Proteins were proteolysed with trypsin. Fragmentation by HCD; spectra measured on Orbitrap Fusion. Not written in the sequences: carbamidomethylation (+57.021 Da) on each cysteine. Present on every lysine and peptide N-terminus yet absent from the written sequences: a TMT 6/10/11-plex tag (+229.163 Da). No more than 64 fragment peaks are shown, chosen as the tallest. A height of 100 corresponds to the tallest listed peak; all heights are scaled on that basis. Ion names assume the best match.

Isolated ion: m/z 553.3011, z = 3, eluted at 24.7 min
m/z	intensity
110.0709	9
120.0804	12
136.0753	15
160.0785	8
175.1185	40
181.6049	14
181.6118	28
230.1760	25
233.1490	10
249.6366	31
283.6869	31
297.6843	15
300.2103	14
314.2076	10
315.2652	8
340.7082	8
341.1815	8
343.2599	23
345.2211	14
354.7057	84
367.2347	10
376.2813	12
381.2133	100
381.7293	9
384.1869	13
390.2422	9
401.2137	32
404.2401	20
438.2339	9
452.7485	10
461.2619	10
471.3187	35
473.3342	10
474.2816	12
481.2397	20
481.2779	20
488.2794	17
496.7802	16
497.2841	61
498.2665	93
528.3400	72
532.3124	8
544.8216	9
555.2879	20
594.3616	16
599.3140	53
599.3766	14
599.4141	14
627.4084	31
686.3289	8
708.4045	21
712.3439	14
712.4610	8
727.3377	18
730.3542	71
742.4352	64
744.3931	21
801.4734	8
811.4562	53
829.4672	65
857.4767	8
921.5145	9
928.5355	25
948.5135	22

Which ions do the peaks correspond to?
175.1185 is y1; 401.2137 is y3; 498.2665 is y4; 249.6366 is y4^2; 599.3140 is y5; 730.3542 is y6; 343.2599 is b1; 471.3187 is b2; 528.3400 is b3; 627.4084 is b4; 742.4352 is b5; 829.4672 is b6; 928.5355 is b7; 384.1869 is y3-17; 481.2397 is y4-17; 712.3439 is y6-18; 811.4562 is b6-18; 315.2652 is a1; 599.4141 is a4; 801.4734 is a6

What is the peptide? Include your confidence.
LQGVDSVMTPPER [99%]

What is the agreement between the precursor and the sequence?
Error +6.4 ppm vs. calculated m/z 553.2975.